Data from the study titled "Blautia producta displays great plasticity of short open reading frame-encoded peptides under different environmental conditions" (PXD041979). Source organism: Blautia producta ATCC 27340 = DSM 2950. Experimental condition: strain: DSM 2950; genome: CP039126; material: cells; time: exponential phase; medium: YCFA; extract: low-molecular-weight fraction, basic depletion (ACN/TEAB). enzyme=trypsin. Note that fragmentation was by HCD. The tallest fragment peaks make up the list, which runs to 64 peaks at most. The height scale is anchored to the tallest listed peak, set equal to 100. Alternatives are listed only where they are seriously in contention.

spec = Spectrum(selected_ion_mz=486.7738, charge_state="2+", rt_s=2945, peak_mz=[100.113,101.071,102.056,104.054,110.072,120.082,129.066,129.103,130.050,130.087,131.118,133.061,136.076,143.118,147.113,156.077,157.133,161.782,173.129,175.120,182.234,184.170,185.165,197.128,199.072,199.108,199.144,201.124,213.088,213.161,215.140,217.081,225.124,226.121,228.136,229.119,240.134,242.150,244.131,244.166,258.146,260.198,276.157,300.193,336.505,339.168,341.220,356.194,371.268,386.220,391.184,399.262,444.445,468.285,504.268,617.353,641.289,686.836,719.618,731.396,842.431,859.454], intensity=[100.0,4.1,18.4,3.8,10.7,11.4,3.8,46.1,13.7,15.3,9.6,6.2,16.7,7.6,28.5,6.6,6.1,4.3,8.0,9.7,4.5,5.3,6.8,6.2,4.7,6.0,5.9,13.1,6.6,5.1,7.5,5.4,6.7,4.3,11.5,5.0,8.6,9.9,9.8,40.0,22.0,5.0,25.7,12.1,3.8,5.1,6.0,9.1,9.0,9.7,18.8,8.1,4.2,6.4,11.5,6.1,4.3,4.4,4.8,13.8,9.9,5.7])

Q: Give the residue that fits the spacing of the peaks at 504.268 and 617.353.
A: The spacing of 113.085 matches leucine or isoleucine (L/I), whose residue mass is 113.084.

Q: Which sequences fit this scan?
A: IQNLLN(deam)EK
Confidence: 99%
Alternative assignments: none close

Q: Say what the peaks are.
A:
y1-18	129.10
y1	147.11
y2	276.16
y2-18	258.15
y3	391.18
imm(E)	102.06
y1-17	130.09
y6	731.40
y4	504.27
y7-17	842.43
b2	242.15
b3	356.19
b2-17	225.12
y5	617.35
int. NLL	341.22
y7	859.45
b3-17	339.17
imm(Q)	101.07

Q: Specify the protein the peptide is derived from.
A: Kinase (GXM18_06005, A0ABX6J4P7), residues 6 to 13.

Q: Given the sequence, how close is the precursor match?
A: The calculated m/z comes out at 486.7717, for an error of +4.4 ppm.